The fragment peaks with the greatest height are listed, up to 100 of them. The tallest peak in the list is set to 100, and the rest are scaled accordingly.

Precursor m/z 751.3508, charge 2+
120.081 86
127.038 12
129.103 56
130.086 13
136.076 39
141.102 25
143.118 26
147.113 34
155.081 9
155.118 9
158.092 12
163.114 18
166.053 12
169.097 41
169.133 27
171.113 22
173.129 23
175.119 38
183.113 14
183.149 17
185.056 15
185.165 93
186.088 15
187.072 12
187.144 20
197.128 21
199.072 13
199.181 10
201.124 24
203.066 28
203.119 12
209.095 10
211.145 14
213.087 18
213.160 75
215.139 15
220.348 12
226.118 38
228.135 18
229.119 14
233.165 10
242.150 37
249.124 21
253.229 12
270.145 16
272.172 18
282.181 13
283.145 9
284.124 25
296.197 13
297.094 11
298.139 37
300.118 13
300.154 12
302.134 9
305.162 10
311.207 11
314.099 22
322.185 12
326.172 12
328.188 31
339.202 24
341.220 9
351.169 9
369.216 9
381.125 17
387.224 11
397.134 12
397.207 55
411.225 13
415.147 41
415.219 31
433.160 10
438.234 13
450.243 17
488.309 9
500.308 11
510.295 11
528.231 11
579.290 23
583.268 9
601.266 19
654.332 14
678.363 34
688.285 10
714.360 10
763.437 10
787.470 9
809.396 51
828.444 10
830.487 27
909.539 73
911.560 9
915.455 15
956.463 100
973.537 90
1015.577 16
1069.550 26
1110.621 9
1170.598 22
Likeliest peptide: DSETLFMVEQFR
Match probability: 0.99
Mods: none; Elemental formula: C66H100N16O22S; Backbone bonds with an ion: 10 of 11; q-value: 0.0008; Measured neutral mass: 1500.687 Da; Order not shown by the fragments: D1-S2
Fragment assignments: y1 at 175.119, y2 at 322.185, y3 at 450.243, y4 at 579.290, y5 at 678.363, y6 at 809.396, y7 at 956.463, y8 at 1069.550, y9 at 1170.598, b2 at 203.066, b4 at 433.160, y1-NH3 at 158.092, y2-NH3 at 305.162, b2-H2O at 185.056, b3-H2O at 314.099, b4-H2O at 415.147, b5-H2O at 528.231, Imm-F at 120.081

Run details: Experimental condition: organism: Clostridium kluyveri-dominated enrichment culture; material: cell pellet; medium: mineral medium. The peptides result from digestion with trypsin. The fragmentation method was HCD, and the measurements were made on Q Exactive.